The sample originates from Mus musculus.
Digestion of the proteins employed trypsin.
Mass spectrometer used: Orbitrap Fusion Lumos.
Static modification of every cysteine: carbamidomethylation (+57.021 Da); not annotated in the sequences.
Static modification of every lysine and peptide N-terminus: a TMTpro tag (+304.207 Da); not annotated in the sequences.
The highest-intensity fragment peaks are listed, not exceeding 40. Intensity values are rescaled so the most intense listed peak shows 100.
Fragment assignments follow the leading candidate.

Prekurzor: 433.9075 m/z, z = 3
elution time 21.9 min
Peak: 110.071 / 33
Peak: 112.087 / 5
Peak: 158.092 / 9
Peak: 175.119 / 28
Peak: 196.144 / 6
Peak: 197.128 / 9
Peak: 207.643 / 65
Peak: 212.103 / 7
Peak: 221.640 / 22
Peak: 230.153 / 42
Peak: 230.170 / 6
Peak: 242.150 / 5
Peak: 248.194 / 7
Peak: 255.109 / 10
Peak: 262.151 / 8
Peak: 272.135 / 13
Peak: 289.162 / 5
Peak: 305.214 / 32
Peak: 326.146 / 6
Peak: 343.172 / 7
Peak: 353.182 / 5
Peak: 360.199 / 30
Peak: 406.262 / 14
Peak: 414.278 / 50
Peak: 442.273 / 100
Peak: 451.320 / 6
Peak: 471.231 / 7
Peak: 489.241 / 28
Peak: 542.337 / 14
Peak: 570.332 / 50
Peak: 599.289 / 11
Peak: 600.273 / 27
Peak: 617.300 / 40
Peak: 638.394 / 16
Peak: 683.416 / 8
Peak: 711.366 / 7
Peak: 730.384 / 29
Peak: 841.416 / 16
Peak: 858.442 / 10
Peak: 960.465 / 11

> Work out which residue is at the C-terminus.
Arginine [R].

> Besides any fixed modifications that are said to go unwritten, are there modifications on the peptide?
No reportable modification.

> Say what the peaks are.
175.119 is y1+ +R; 289.162 is y2+ +N; 360.199 is y3+ +A; 489.241 is y4+ +E; 617.300 is y5+ +Q; 730.384 is y6+ +L; 858.442 is y7+ +Q; 442.273 is b1+ +H; 221.640 is b1++; 570.332 is b2+ +Q; 683.416 is b3+ +L; 158.092 is y1-NH3+; 272.135 is y2-NH3+; 343.172 is y3-NH3+; 471.231 is y4-H2O+; 599.289 is y5-H2O+; 600.273 is y5-NH3+; 841.416 is y7-NH3+; 414.278 is a1+; 542.337 is a2+; 242.150 is internal QL; 110.071 is H immonium; 112.087 is R-NH3 immonium; 305.214 is tag ion

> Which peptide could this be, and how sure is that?
1) HQLQEANR 99%

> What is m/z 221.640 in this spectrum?
m/z 221.640 is identified as b1++, representing the first residue (H), charge 2+.

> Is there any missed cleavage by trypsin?
Missed sites: 0.

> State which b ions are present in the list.
b1, b2 and b3.

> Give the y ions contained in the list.
y1, y2, y3, y4, y5, y6 and y7.